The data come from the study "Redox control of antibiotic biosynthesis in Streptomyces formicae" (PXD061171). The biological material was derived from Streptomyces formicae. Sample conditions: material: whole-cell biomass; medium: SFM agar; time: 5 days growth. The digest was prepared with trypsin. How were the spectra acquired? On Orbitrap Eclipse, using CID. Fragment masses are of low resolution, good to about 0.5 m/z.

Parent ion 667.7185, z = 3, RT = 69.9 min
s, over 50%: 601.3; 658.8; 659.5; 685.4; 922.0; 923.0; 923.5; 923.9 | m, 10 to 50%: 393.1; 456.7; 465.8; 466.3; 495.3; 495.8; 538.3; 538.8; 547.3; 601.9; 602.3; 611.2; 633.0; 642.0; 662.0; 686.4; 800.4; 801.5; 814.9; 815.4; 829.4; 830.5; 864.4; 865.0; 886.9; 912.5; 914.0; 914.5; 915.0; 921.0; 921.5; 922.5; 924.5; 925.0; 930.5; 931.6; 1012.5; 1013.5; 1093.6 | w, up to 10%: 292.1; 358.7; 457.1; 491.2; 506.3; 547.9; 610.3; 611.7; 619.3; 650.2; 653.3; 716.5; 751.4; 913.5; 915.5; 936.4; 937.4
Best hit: (tmtpro)-GALSTVRPDDLAAGVVR (99%)
Modified residues: a TMTpro tag on the N-terminus | Theoretical neutral mass: 2000.1339 Da | Precursor mass error: -0.1 ppm | Backbone bonds with an ion: 8 of 16 | Protein's organism: Streptomyces formicae
Identified fragments: 685.4 -> y_7; 800.4 -> y_8; 1012.5 -> y_10; 457.1 -> y_13^3; 495.3 -> b_7^2; 601.3 -> b_9^2; 658.8 -> b_10^2; 751.4 -> b_12^2; 814.9 -> b_14^2; 865.0 -> b_15^2; 914.5 -> b_16^2; 716.5 -> b_5-H2O; 662.0 -> prec-H2O^3; 686.4 -> y_7 isotope; 1013.5 -> y_10 isotope